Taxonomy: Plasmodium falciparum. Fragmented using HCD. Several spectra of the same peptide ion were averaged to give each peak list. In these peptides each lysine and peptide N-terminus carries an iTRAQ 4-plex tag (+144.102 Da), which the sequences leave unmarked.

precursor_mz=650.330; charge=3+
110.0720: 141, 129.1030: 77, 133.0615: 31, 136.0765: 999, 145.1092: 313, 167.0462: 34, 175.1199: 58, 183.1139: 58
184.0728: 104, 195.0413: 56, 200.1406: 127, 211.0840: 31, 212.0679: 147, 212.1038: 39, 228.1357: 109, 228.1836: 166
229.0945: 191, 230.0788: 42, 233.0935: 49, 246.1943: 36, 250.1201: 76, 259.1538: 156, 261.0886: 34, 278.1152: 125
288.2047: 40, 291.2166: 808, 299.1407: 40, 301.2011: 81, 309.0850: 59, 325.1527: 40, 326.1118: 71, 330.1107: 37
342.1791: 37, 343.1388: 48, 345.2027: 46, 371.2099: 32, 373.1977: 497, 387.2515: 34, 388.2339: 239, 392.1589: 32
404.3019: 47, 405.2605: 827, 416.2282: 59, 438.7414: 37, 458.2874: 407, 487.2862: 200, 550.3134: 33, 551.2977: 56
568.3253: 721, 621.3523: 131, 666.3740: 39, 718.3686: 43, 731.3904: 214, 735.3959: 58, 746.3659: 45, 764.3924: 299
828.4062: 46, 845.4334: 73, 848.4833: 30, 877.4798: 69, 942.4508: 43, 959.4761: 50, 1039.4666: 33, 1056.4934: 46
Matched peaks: y1 291.2166, y2 405.2605, y3 568.3253, y4 731.3904, y5 845.4334, y6 959.4761, b1 259.1538, b2 373.1977, y2-H2O 387.2515, y2-NH3 388.2339, y3-H2O 550.3134, y3-NH3 551.2977, y5-NH3 828.4062, y6-NH3 942.4508, y7-NH3 1056.4934, b5-NH3 746.3659, a2 345.2027, a3 458.2874, internal NL-CO 200.1406, internal NL 228.1357, internal NN 229.0945, internal YN-CO 250.1201, internal YN 278.1152, internal NIN 342.1791, internal NNN 343.1388, internal NNY 392.1589, Imm-Y 136.0765, cleaved tag 145.1092
Best hit: NNLYNINNNYYNK
ID confidence: confident
Mods: only the fixed ones
Theoretical neutral mass: 1947.9683 Da
Explained intensity: 72%